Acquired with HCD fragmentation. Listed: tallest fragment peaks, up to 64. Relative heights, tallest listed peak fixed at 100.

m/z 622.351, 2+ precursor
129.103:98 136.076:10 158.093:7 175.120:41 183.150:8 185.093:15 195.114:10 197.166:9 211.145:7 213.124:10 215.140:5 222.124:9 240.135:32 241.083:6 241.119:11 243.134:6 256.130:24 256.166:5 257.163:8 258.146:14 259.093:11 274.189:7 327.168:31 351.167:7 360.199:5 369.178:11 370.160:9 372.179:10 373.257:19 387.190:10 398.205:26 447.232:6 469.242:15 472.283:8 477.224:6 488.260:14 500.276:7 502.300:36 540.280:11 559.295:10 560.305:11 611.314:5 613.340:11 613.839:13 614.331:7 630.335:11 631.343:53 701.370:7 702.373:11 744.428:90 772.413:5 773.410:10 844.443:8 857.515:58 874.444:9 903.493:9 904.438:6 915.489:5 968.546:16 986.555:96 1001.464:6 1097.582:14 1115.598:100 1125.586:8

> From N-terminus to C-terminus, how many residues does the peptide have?
It has 10 residues.

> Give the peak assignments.
1115.598: y9 | 986.555: y8 | 744.428: y6 | 857.515: y7 | 631.343: y5 | 175.120: y1 | 502.300: y4 | 240.135: b2-H2O | 373.257: y3 | 968.546: y8-H2O | 1097.582: y9-H2O | 258.146: b2 | 613.839: prec-NH3++ | 241.119: b2-NH3 | 613.340: prec-H2O++ | 259.093: internal Q[+0.9840]E | 369.178: b3-H2O | 372.179: internal Q[+0.9840]EI | 387.190: b3 | 370.160: b3-NH3 | 257.163: y2-NH3 | 158.093: y1-NH3 | 500.276: b4 | 274.189: y2 | 243.134: internal EI | 241.083: internal Q[+0.9840]E-H2O | 215.140: internal EI-CO

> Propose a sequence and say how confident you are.
KQ[+0.9840]EILEEVVR (near certain)

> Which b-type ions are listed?
b2, b3 and b4.

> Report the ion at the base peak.
The ion y9 gives the peak at m/z 1115.598; it corresponds to the last 9 residues (QEILEEVVR), charge 1+.

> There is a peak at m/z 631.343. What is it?
The ion y5 gives the peak at m/z 631.343; it corresponds to the last 5 residues (EEVVR), charge 1+.

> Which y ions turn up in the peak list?
y1, y2, y3, y4, y5, y6, y7, y8 and y9.